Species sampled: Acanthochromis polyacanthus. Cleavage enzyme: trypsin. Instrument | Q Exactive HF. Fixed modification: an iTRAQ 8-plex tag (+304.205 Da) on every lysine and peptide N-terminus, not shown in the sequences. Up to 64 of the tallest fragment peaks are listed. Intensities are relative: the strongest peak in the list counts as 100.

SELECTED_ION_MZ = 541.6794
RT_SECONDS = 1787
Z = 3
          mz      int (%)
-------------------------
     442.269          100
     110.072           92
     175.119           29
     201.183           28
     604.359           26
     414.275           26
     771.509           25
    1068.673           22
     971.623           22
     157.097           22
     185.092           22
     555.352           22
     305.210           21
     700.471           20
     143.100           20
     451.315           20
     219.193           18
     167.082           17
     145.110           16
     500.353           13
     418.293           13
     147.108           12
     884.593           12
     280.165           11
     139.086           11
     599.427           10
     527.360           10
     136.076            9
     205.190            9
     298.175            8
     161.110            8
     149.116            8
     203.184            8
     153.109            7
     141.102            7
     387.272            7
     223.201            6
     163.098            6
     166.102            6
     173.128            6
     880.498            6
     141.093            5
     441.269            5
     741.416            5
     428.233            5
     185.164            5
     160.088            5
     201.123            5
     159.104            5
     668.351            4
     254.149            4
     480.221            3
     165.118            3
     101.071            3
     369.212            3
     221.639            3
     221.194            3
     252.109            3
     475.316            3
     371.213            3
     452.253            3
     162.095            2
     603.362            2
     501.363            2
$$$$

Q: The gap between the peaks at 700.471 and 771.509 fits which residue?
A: Taking the difference yields 71.038, in agreement with alanine (A), residue mass 71.037.

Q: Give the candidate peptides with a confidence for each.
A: HIPSLATVILVR
How sure: high

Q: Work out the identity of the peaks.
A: {"imm. H": 110.07, "internal-PS-CO": 157.10, "internal-PS-H2O": 167.08, "internal-SL-CO": 173.13, "y(1)": 175.12, "internal-PS": 185.09, "internal-SL": 201.12, "b(1)^2": 221.64, "internal-IPS-H2O": 280.17, "internal-IPS": 298.18, "intact tag": 305.21, "internal-PSLA": 369.21, "y(3)": 387.27, "a(1)": 414.28, "b(1)": 442.27, "y(4)": 500.35, "a(2)": 527.36, "b(2)": 555.35, "y(5)": 599.43, "y(6)": 700.47, "y(7)": 771.51, "y(8)": 884.59, "y(9)": 971.62, "y(10)": 1068.67}

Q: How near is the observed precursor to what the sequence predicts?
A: That is an error of -1.4 ppm, since the calculated m/z is 541.6801.

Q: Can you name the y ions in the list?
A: y1, y3, y4, y5, y6, y7, y8, y9 and y10.

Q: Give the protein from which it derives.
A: calcium/calmodulin-dependent protein kinase (A0A3Q1EPH9), residues 512 to 523 (shared; other genes: 2).